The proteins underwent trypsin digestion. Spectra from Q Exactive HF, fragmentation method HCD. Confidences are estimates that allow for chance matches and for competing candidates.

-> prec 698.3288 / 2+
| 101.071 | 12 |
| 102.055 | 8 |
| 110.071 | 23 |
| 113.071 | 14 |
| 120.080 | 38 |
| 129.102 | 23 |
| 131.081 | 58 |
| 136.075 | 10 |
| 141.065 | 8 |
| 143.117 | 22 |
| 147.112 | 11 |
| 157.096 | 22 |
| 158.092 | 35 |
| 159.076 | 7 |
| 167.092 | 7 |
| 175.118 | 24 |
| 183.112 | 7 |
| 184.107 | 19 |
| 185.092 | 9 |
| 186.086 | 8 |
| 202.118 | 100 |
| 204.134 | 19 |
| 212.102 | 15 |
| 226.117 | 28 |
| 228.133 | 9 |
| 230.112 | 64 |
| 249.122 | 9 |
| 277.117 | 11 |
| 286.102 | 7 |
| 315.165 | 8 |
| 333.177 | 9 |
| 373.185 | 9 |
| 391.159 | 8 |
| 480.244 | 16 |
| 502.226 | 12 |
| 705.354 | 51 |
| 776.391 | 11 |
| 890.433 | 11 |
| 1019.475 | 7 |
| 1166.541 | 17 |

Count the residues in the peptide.
Residue count: 12.

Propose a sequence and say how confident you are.
- [Carbamidomethyl]-TAFENAPQFEGK, probability 0.85
- other, probability 0.15

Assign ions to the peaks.
202.118  a2+
230.112  b2+
131.081  a1+
705.354  y6+
120.080  imm. F
158.092  internal NA-CO
226.117  internal PQ
129.102  y1-H2O+
204.134  y2+
1166.541  y10+
480.244  y4+
212.102  b2-H2O+
502.226  internal PQFE
101.071  imm. Q
776.391  y7+
277.117  internal FE
147.112  y1+
890.433  y8+
373.185  internal PQF
333.177  y3+
249.122  internal FE-CO
391.159  internal FEN
102.055  imm. E
315.165  y3-H2O+
186.086  internal NA
159.076  b1+
1019.475  y9+